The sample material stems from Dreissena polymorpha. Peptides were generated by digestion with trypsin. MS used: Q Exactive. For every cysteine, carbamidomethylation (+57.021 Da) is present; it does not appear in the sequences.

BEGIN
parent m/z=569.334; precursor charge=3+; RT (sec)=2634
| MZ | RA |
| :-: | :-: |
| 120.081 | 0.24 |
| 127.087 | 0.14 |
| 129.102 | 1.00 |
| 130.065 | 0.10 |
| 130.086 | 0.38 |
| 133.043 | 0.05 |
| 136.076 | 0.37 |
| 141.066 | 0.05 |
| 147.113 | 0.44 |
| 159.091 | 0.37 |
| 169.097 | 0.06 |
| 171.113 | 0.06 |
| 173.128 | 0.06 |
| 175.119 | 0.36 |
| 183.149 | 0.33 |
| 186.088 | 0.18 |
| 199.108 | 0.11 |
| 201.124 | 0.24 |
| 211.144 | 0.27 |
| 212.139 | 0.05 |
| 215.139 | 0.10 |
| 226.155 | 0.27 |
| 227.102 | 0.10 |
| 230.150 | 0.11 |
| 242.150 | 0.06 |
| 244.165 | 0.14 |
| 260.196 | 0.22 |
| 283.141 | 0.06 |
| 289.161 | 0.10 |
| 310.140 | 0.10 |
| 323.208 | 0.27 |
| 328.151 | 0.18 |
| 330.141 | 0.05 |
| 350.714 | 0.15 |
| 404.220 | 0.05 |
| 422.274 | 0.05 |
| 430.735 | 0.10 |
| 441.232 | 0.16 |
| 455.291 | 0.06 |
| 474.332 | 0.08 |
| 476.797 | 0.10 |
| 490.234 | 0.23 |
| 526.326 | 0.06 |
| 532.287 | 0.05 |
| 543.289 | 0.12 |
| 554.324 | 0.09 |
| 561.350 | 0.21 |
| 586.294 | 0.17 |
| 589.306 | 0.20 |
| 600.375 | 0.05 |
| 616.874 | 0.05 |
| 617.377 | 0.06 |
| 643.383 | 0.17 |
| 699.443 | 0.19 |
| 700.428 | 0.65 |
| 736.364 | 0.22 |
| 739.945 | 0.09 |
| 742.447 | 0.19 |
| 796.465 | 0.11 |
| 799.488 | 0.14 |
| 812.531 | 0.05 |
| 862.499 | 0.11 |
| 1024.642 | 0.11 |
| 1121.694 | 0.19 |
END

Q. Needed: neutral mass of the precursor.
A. 1704.980 Da, from (m/z − 1.00728) × 3.

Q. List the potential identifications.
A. [+42.0106]-ANTKQPPKVPETLLK
Match probability: 99%

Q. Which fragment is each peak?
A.
ion	m/z
y1-H2O	129.102
y6	700.428
y1	147.113
y1-NH3	130.086
int PPK	323.208
y2	260.196
y10(2+)	561.350
y10	1121.694
int PET	328.151
int PETL	441.232
y6(2+)	350.714
y7	799.488
y9	1024.642
int PET-H2O	310.140
y13(2+)	739.945
y4	474.332
y8-H2O(2+)	455.291
y11-NH3(2+) 13C	617.377
int PPKV	422.274
y11-NH3(2+)	616.874

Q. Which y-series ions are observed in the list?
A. y1, y2, y4, y6, y7, y9, y10 and y13.

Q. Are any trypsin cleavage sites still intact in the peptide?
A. Missed cleavages: 2; C-terminal to K4 and K8.